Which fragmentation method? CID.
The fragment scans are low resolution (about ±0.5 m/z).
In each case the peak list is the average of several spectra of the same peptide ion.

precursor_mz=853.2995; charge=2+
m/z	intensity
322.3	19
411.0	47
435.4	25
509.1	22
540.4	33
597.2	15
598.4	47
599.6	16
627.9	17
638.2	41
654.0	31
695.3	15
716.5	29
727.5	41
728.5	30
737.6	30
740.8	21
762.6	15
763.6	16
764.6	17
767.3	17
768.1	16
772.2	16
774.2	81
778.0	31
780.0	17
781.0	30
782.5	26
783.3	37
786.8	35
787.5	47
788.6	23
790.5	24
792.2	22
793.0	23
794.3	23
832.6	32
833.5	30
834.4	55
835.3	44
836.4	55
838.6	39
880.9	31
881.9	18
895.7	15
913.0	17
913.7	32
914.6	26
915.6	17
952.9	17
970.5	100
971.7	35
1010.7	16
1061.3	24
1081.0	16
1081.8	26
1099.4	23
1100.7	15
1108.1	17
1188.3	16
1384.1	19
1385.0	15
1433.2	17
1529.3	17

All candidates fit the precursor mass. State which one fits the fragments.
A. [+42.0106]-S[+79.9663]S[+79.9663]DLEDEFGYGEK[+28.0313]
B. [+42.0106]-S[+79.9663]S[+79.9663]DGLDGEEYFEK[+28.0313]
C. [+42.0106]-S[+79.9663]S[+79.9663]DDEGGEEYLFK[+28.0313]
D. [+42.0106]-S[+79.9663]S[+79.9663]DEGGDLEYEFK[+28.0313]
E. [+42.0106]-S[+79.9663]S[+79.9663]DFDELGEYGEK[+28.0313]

Choose C, [+42.0106]-S[+79.9663]S[+79.9663]DDEGGEEYLFK[+28.0313].

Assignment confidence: 0.99
Fragment annotation: {"322.3": "y2", "435.4": "y3", "509.1": "b4-H3PO4", "598.4": "y4", "599.6": "y4 isotope", "638.2": "b5-H3PO4", "695.3": "b6-H3PO4", "727.5": "y5", "913.7": "y7", "970.5": "y8", "971.7": "y8 isotope", "1099.4": "y9", "1108.1": "b9"}